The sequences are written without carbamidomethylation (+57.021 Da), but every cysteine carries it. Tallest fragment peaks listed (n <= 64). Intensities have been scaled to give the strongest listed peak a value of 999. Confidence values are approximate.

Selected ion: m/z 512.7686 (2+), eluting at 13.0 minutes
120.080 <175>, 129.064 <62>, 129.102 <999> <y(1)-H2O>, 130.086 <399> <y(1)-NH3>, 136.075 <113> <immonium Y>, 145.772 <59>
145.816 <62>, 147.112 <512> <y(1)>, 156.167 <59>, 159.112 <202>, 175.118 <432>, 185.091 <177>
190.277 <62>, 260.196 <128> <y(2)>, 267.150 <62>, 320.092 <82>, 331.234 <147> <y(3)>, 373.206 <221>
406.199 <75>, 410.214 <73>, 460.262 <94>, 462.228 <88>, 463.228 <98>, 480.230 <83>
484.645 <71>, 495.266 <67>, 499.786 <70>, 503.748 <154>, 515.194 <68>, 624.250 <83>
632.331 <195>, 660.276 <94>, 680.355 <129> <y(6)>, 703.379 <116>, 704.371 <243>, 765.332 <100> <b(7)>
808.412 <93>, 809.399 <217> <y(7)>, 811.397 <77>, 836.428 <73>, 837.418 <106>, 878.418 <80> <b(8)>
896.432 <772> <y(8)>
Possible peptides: {"KSEGYEALK": 0.99}
PTMs: none
Calculated monoisotopic mass: 1023.5237 Da
Explained intensity: 49%
Cleavages seen: 6 of 8
Species: Caenorhabditis elegans
Neutral mass: 1023.523 Da

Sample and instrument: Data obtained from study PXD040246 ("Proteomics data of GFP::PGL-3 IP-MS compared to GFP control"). In terms of species, the sample is from Caenorhabditis elegans. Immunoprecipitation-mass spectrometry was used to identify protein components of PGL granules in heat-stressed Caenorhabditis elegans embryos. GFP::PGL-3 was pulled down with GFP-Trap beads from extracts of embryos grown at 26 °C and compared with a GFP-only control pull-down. Conditions of this sample: material: embryos; treatment: heat stress (26 °C); extract: GFP-Trap immunoprecipitation. Protein digestion was performed with trypsin. For these measurements the instrument was Orbitrap Exploris 480 and fragmentation was done by HCD.